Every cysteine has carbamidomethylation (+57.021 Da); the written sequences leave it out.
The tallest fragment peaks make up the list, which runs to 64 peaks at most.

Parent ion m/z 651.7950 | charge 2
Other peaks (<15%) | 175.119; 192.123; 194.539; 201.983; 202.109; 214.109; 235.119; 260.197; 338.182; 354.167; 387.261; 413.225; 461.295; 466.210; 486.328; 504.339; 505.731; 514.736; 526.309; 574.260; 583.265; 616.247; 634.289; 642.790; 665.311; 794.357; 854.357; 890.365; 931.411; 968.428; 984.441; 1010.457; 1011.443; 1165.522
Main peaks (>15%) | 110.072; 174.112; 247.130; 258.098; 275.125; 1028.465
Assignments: 175.119 = y1 +R, 413.225 = y3 +TH, 665.311 = y5 +HD, 794.357 = y6 +E, 931.411 = y7 +H, 466.210 = y7^2, 1028.465 = y8 +P, 514.736 = y8^2, 1165.522 = y9 +H, 583.265 = y9^2, 275.125 = b2 +HH, 890.365 = b7, 1010.457 = y8-H2O, 1011.443 = y8-NH3, 505.731 = y8-H2O^2, 574.260 = y9-H2O^2, 354.167 = b3-H2O, 247.130 = a2, 642.790 = precursor-H2O^2, 235.119 = int(HP), 616.247 = int(PHEHD), 110.072 = Imm-H
Interpretation: HHPHEHDTHR
Conf.: near certain
PTMs: none
Formula: C54H75N23O16
Precursor mass error: -0.6 ppm
Share of listed intensity explained: 73%
Protein: Histidine-rich glycoprotein (HRG, P04196)
Position in protein: 369-378
Neutral mass: 1301.575 Da
Stretches of unproven order: H6-D7, T8-H9

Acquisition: The biological source of the sample is Homo sapiens. Sample conditions: material: blood plasma. Fragmentation = HCD.